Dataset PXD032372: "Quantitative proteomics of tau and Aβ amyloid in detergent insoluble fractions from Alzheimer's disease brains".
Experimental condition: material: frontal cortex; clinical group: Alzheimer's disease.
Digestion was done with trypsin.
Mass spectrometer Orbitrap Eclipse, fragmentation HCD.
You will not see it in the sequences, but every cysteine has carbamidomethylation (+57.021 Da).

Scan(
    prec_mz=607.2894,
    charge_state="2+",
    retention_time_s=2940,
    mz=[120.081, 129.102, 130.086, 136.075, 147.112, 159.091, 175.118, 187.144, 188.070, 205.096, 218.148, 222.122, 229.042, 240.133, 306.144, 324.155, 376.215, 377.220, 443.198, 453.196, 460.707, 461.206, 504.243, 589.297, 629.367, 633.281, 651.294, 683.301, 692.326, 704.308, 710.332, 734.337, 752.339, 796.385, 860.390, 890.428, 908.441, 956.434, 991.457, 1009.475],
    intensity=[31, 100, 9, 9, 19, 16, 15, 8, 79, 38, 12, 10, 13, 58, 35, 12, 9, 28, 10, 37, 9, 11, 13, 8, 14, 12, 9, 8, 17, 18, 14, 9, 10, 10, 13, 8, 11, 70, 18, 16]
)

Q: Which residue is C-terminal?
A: W = tryptophan.

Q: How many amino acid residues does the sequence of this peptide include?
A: The peptide has 10 residues.

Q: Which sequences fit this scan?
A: EKPPEEPTTW - 99%

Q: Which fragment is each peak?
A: 159.09 is immonium W, 205.10 is y1, 240.13 is b2-H2O, 306.14 is y2, 324.16 is internal-PPE, 453.20 is internal-PPEE, 504.24 is y4, 633.28 is y5, 651.29 is internal-PPEEPT, 692.33 is b6-H2O, 710.33 is b6, 890.43 is b8-H2O, 908.44 is b8, 956.43 is y8, 991.46 is b9-H2O, 1009.48 is b9

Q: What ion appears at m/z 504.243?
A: m/z 504.243 represents y4, namely the last 4 residues (PTTW), charge 1+.

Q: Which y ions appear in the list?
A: y1, y2, y4, y5 and y8.

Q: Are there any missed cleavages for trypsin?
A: None present.

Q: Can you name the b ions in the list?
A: b6, b8 and b9.